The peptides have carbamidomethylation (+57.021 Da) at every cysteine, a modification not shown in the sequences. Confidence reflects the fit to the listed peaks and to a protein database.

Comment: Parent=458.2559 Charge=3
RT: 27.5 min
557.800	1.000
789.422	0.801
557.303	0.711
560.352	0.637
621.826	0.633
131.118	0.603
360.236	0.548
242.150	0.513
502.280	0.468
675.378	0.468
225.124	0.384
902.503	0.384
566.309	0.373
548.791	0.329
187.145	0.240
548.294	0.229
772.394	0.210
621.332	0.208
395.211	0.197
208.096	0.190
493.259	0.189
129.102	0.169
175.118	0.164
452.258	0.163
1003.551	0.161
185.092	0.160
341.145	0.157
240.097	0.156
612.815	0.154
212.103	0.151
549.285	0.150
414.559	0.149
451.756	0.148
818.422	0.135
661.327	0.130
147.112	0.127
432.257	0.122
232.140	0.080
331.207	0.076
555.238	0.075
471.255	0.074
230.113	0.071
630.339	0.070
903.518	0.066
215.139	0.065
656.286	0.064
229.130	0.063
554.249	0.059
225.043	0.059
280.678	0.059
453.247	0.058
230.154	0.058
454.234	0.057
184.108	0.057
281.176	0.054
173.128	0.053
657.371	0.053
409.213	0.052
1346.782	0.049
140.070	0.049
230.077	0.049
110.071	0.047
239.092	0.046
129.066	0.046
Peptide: LQQTLNDTVGRK (almost certain)
Mods: none
Theoretical neutral mass: 1371.7470 Da
Mass error: -0.8 ppm
Source protein: Hypoxia-inducible factor 1-alpha inhibitor (HIF1AN, Q9NWT6)
Residues: 146-157
Neutral mass: 1371.746 Da
Stretches of unproven order: G10-R11
Assignments: y1 at 147.112, y3 at 360.236, y4++ at 230.154, y5 at 560.352, y5++ at 280.678, y6 at 675.378, y7 at 789.422, y7++ at 395.211, y8 at 902.503, y8++ at 451.756, y9 at 1003.551, y9++ at 502.280, y10++ at 566.309, y11++ at 630.339, b2 at 242.150, b4 at 471.255, y1-H2O at 129.102, y6-H2O at 657.371, y7-NH3 at 772.394, y10-H2O++ at 557.303, y10-NH3++ at 557.800, y11-H2O++ at 621.332, y11-NH3++ at 621.826, b2-NH3 at 225.124, b4-H2O at 453.247, b4-NH3 at 454.234, precursor-H2O+++ at 452.258, int(TL-CO) at 187.145, int(QT-H2O) at 212.103, int(TL) at 215.139, int(ND) at 230.077, int(QT) at 230.113

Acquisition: Sample species: Homo sapiens. Fragmentation type: HCD.